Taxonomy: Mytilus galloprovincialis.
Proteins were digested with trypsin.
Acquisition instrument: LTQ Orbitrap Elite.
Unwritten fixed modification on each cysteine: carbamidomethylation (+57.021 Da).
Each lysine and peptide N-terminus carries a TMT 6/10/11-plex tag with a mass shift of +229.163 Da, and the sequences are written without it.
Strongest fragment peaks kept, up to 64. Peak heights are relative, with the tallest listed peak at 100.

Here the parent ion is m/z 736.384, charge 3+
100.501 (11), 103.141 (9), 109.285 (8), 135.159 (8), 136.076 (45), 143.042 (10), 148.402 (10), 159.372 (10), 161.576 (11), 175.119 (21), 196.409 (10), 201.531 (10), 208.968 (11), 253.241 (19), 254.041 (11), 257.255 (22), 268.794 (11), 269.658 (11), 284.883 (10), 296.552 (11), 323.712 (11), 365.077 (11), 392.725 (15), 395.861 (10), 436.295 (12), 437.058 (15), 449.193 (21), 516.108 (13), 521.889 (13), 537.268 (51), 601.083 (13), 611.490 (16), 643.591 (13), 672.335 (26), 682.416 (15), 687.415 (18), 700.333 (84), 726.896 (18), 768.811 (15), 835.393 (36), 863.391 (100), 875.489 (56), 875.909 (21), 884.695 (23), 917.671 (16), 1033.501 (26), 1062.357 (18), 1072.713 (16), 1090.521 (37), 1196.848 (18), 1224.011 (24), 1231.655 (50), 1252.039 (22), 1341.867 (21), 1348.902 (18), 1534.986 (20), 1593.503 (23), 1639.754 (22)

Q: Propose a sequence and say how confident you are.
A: FCYYIGGLETSATNILR
How sure: 99%
Lower-ranked matches: none found

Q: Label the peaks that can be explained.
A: imm Y 136.076, y1 175.119, b2 537.268, a3 672.335, y6 687.415, b3 700.333, b4 863.391, y8 875.489, b6 1033.501, b7 1090.521, y12 1231.655